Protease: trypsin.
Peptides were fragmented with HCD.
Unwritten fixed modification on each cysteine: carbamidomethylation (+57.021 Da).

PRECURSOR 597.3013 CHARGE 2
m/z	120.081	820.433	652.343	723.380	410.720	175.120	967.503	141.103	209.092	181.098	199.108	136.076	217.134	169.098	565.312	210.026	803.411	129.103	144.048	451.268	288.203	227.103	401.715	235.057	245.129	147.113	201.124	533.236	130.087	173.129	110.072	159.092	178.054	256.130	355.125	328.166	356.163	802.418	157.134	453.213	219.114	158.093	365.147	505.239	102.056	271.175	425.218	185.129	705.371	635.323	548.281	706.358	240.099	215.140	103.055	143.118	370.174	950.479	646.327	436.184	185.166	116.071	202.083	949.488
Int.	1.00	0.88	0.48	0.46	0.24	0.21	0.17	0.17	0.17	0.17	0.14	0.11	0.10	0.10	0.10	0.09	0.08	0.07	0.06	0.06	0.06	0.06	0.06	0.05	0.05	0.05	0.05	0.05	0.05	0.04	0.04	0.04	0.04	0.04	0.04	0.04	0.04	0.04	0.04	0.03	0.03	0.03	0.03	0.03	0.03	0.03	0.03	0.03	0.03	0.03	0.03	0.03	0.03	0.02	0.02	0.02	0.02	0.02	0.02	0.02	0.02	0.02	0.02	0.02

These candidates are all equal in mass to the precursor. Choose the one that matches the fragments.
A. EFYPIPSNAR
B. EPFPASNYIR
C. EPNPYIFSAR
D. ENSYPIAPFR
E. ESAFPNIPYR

B (EPFPASNYIR).

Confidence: 99%
What each peak is: 175.120 is y1 | 288.203 is y2 | 451.268 is y3 | 565.312 is y4 | 652.343 is y5 | 723.380 is y6 | 820.433 is y7 | 410.720 is y7^2 | 967.503 is y8 | 227.103 is b2 | 158.093 is y1-NH3 | 271.175 is y2-NH3 | 548.281 is y4-NH3 | 635.323 is y5-NH3 | 705.371 is y6-H2O | 706.358 is y6-NH3 | 802.418 is y7-H2O | 803.411 is y7-NH3 | 401.715 is y7-H2O^2 | 949.488 is y8-H2O | 950.479 is y8-NH3 | 209.092 is b2-H2O | 356.163 is b3-H2O | 453.213 is b4-H2O | 102.056 is a1 | 199.108 is a2 | 141.103 is internal-PA-CO | 169.098 is internal-PA | 202.083 is internal-SN | 217.134 is internal-PF-CO | 245.129 is internal-PF | 256.130 is internal-PAS | 365.147 is internal-SNY | 370.174 is internal-PASN | 436.184 is internal-ASNY | 533.236 is internal-PASNY | 120.081 is immonium F | 136.076 is immonium Y